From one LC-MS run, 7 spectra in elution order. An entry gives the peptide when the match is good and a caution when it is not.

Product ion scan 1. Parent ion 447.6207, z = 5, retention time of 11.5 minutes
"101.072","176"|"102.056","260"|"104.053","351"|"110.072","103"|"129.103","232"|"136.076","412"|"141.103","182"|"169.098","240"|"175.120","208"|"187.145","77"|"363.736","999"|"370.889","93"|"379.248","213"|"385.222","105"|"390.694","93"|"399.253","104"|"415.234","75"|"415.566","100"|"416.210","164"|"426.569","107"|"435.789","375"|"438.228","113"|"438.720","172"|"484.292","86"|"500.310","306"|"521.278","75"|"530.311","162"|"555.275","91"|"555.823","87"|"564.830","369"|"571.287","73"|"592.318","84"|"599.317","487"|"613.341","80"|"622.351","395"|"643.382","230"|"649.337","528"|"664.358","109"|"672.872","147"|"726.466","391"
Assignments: 175.120: y1 | 379.248: y6^2+ | 435.789: y7^2+ | 500.310: y8^2+ | 564.830: y9^2+ | 622.351: y10^2+ | 415.234: y10^3+ | 672.872: y11^2+ | 385.222: y3-NH3 | 555.823: y9-H2O^2+ | 613.341: y10-H2O^2+ | 664.358: y11-NH3^2+ | 399.253: internal-KRN | 101.072: immonium Q | 102.056: immonium E | 104.053: immonium M | 110.072: immonium H | 136.076: immonium Y | 415.566: y10^3+ iso1
Suggested sequence: M[Oxidation]QHEANYTDEELAKRNLR
Match confidence: probable, 90%
Alternative assignments: nothing close
Matched intensity: 46%
Residues the ladder does not order: M1-Y7, A13-L17

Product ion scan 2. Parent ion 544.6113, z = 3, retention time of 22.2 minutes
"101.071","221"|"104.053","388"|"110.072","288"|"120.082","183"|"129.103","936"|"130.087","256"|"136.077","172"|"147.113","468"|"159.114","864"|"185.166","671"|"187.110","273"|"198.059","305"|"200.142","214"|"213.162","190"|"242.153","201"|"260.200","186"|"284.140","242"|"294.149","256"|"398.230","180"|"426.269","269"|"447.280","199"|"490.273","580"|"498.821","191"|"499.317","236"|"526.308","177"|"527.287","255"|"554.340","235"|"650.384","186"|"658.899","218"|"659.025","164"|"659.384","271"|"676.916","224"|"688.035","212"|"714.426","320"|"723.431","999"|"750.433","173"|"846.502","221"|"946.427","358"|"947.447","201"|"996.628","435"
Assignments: 147.113: y1 | 294.149: y2 | 490.273: y4 | 213.162: b2 | 946.427: b8 | 129.103: y1-H2O | 130.087: y1-NH3 | 185.166: a2 | 104.053: immonium M | 110.072: immonium H | 120.082: immonium F
Suggested sequence: VIGMHFM[Oxidation]NPVPVM[Oxidation]K
Match confidence: uncertain, 55%
Alternative assignments: VIGM[Oxidation]HFMNPVPVM[Oxidation]K (outside chance, 35%)
Localization is not certain.

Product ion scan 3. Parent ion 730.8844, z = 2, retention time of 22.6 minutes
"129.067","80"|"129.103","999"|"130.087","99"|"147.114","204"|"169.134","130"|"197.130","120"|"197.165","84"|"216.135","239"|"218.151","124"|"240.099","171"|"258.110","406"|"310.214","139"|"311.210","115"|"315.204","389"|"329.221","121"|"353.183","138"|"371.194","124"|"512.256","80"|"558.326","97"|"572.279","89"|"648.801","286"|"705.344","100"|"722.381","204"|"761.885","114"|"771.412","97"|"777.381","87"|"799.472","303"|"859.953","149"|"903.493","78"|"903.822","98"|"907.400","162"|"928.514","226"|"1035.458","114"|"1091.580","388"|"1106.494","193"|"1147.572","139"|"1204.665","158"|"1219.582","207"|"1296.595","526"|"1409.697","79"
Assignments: 572.279: y4 | 907.400: y7 | 1035.458: y8 | 1106.494: y9 | 1219.582: y10
Suggested sequence: KLLAQGYDSFYR
Match confidence: probable, 90%
Alternative assignments: nothing close
Matched intensity: 10%
Residues the ladder does not order: K1-L2, G6-D8, S9-R12

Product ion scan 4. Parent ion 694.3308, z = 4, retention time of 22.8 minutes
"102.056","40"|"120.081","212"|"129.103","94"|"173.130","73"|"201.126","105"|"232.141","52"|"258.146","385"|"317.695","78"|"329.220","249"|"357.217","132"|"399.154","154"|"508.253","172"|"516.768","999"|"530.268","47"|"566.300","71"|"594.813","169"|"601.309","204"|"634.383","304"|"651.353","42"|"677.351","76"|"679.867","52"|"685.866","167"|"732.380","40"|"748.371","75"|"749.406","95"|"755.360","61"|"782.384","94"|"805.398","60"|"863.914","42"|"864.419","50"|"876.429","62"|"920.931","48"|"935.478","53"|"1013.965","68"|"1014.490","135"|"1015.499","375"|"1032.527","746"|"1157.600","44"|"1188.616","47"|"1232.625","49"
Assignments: 782.384: y13^2+ | 863.914: y14^2+ | 920.931: y15^2+ | 1013.965: y17^2+ | 530.268: b5 | 601.309: b6 | 748.371: b7 | 805.398: b8 | 129.103: y1-H2O | 102.056: immonium E | 120.081: immonium F | 864.419: y14^2+ iso1
Suggested sequence: SRATNAFGENYMETHNDVLEKYGK
Match confidence: probable, 90%
Alternative assignments: nothing close
Matched intensity: 17%
Residues the ladder does not order: S1-N5, M12-K24
Likely also present: SLGVPGEDVFRGR/2 at m/z 694.87, with 201.126: b2 | 232.141: y2 | 258.146: b3 | 357.217: b4 | 634.383: y5 | 749.406: y6 | 755.360: b8 | 935.478: y8 | 1032.527: y9 | 1157.600: b11 | 1188.616: y11

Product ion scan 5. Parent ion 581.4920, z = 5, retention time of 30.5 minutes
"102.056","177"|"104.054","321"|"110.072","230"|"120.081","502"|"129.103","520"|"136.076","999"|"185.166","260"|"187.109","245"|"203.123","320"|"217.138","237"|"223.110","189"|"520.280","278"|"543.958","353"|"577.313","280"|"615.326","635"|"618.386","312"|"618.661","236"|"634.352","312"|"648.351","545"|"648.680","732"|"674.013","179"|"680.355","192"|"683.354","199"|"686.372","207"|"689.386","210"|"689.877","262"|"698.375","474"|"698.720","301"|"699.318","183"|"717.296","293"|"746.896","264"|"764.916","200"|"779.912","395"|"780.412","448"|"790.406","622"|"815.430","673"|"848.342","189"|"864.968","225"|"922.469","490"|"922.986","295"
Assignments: 699.318: y7 | 634.352: y12^2+ | 698.375: y13^2+ | 779.912: y14^2+ | 520.280: y14^3+ | 815.430: y15^2+ | 543.958: y15^3+ | 864.968: y16^2+ | 922.469: y17^2+ | 615.326: y17^3+ | 648.351: y18^3+ | 717.296: b7 | 848.342: b8 | 689.386: y13-H2O^2+ | 689.877: y13-NH3^2+ | 203.123: a2 | 102.056: immonium E | 104.054: immonium M | 110.072: immonium H | 136.076: immonium Y | 648.680: y18^3+ iso1 | 780.412: y14^2+ iso1
Suggested sequence: MVGGQEDMIVDVAYQLAQKKGGSHEGR
Match confidence: probable, 90%
Alternative assignments: nothing close
Matched intensity: 63%
Residues the ladder does not order: M1-D7, L16-K20, G21-R27

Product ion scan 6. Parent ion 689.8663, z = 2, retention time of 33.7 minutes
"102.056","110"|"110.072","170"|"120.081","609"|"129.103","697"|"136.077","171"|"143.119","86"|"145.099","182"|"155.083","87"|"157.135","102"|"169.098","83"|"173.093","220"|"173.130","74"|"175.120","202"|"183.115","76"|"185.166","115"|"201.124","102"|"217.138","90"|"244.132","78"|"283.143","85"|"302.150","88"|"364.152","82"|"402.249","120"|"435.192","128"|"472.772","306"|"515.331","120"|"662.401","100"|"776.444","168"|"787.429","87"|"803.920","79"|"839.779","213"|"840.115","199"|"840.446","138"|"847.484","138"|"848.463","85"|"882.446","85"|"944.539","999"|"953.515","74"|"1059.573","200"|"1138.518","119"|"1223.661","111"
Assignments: 175.120: y1 | 402.249: y3 | 515.331: y4 | 662.401: y5 | 776.444: y6 | 847.484: y7 | 944.539: y8 | 472.772: y8^2+ | 1059.573: y9 | 173.093: b2 | 435.192: b4 | 155.083: b2-H2O | 302.150: b3-H2O | 145.099: a2 | 169.098: internal-PA | 283.143: internal-PAN | 364.152: internal-TFD | 120.081: immonium F
Suggested sequence: ATFDPANFIQVR
Match confidence: secure, 99%
Alternative assignments: nothing close
Matched intensity: 56%
Residues the ladder does not order: A1-T2, Q10-V11

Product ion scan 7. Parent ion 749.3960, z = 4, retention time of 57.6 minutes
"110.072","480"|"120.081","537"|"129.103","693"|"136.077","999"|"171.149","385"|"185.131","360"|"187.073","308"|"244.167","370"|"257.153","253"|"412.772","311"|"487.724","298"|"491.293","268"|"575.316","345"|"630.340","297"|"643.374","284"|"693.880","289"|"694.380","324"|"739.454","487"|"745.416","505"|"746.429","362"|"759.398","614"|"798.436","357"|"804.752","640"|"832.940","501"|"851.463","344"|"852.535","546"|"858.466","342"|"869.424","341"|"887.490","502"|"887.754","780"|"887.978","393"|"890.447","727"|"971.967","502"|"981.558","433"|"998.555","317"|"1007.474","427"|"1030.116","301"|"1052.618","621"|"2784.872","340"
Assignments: 575.316: y5 | 745.416: y7 | 693.880: y13^2+ | 759.398: y14^2+ | 832.940: y15^2+ | 890.447: y16^2+ | 971.967: y17^2+ | 1007.474: y18^2+ | 804.752: y22^3+ | 185.131: b2 | 739.454: b7 | 852.535: b8 | 981.558: b9 | 491.293: b9^2+ | 1052.618: b10 | 187.073: internal-DA | 120.081: immonium F | 136.077: immonium Y | 694.380: y13^2+ iso1
Suggested sequence: AILREVGIEAYDFMQDAAQKAVELARS
Match confidence: probable, 90%
Alternative assignments: nothing close
Matched intensity: 55%
Residues the ladder does not order: A1-I2, L3-E5, V6-G7, Q15-K20, A21-V22, E23-S27

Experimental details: The sample was obtained from Acididesulfobacillus acetoxydans. Cells sonicated, proteins reduced, alkylated, captured by protein aggregation capture, trypsin digested, C8 cleanup; nanoLC EASY-nLC1000 C18 50 min gradient, Orbitrap Exploris 480 DDA, MaxQuant LFQ. Recorded for this sample: strain: DSM 29876; material: cells; medium: anoxic basal medium with glycerol and yeast extract; time: mid-exponential phase; treatment: sulfate as electron acceptor (20 mM sulfate). Cleavage enzyme: trypsin. Fragment spectra were generated by HCD and measured on Orbitrap Exploris 480.